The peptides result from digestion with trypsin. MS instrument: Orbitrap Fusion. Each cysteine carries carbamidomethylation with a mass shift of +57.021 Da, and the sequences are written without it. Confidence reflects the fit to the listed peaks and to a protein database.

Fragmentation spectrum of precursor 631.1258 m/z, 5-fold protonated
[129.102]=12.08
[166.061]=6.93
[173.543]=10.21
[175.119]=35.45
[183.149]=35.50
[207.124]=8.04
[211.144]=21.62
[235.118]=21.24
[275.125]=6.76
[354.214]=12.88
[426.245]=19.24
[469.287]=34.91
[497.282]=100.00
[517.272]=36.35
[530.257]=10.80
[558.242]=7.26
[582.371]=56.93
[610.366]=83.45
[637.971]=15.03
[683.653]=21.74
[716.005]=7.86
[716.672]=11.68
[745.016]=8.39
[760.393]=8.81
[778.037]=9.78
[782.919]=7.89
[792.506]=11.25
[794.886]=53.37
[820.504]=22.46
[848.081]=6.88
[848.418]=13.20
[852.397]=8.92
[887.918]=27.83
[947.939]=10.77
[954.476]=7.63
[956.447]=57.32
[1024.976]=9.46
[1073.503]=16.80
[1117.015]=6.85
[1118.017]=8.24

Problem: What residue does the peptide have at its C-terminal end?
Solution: Arginine [R].

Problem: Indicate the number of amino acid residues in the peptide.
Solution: Length: 29 residues.

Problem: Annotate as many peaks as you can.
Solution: 175.119 y1 +R, 517.272 y4 +NID, 760.393 y6 +KD, 794.886 y14(2+), 530.257 y14(3+), 852.397 y15(2+) +D, 887.918 y16(2+) +A, 956.447 y17(2+) +H, 637.971 y17(3+), 1024.976 y18(2+) +H, 683.653 y18(3+), 1073.503 y19(2+) +P, 716.005 y19(3+), 1117.015 y20(2+) +S, 745.016 y20(3+), 778.037 y21(3+) +V, 848.081 y23(3+) +PI, 426.245 b4, 497.282 b5 +A, 610.366 b6 +I, 354.214 b7(2+) +P, 820.504 b8 +I, 947.939 y17-NH3(2+), 469.287 a5, 582.371 a6, 792.506 a8, 183.149 internal IP-CO, 207.124 internal PH-CO, 211.144 internal IP, 235.118 internal PH, 275.125 internal HH, 558.242 internal PHHAD, 848.418 y23(3+) 13C

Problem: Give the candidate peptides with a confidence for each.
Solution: RPTAAIPIVSPHHADSRPANSSEKDNIDR
Est. probability: 99%
Lower-ranked matches: none

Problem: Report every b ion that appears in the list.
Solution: b4, b5, b6, b7 and b8.

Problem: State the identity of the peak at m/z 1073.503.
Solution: Ion y19(2+) is the peak at m/z 1073.503: the last 19 residues (PHHADSRPANSSEKDNIDR), charge 2+.

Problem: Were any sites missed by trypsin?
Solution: Yes; the enzyme missed 1, after K24.